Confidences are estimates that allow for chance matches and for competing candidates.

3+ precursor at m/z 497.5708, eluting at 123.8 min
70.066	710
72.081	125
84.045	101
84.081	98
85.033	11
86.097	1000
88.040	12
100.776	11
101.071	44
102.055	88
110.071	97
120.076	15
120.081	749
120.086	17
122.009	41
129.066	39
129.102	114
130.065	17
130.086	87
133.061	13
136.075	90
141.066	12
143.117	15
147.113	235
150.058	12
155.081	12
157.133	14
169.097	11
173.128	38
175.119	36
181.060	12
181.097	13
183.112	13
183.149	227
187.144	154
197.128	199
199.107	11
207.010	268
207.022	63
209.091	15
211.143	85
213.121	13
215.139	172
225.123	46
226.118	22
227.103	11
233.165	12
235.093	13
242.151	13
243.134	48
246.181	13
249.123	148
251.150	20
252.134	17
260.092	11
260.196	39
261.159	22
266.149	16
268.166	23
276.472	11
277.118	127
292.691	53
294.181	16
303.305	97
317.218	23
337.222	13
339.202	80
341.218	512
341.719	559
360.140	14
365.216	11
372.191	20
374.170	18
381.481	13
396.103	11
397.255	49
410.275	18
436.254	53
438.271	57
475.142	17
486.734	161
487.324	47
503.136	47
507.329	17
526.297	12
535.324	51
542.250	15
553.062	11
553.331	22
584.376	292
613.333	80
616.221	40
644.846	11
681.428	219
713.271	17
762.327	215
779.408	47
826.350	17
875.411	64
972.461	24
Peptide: ELFEPLC(mmts)SEHLK
Match probability: 0.99
Close rivals: none in contention
Modifications: methylthio (MMTS) blocking on C7 | Calculated monoisotopic mass: 1489.6945 Da | Share of listed intensity explained: 57% | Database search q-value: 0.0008 | Neutral mass: 1489.691 Da | Residues whose order the peaks leave open: E1-L2, F3-E4
Explained peaks:
- imm P, 70.066
- imm E-H2O, 84.045
- imm K-NH3, 84.081
- imm L/I, 86.097
- a1, 102.055
- imm H, 110.071
- imm F, 120.081
- y1-H2O, 129.102
- y1-NH3, 130.086
- y1, 147.113
- PL-CO internal, 183.149
- EP-CO internal, 199.107
- EP-H2O internal, 209.091
- PL internal, 211.143
- a2, 215.139
- b2-H2O, 225.123
- EP internal, 227.103
- LF-CO internal, 233.165
- b2, 243.134
- FE-CO internal, 249.123
- HL internal, 251.150
- y2, 260.196
- LF internal, 261.159
- FE internal, 277.118
- PLC(mmts) internal, 360.140
- b3-H2O, 372.191
- FEP internal, 374.170
- y3, 397.255
- y8²⁺, 486.734
- C(mmts)SEH internal, 503.136
- y4, 526.297
- y9-H2O²⁺, 542.250
- y5, 613.333
- PLC(mmts)SEH internal, 713.271
- y6, 762.327
- y7, 875.411
- y8, 972.461

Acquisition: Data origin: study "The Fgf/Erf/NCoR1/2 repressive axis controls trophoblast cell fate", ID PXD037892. Organism of origin: Mus musculus. Anti-FLAG M2 co-immunoprecipitation from nuclear extracts of Tbl1x-3xFlag trophoblast stem cells; on-bead trypsin/LysC digestion; nano RSLC coupled to Orbitrap Fusion Lumos or Q Exactive HF. Recorded for this sample: strain: TSGFP trophoblast stem cell line; material: trophoblast stem cells; genotype: Tbl1x-3xFlag overexpression; treatment: PD0325901; dose: 3 µM; extract: anti-FLAG co-immunoprecipitation of nuclear extract, on-bead digest; method: Q Exactive HF. The proteins were cleaved with trypsin. Fragmentation method: HCD.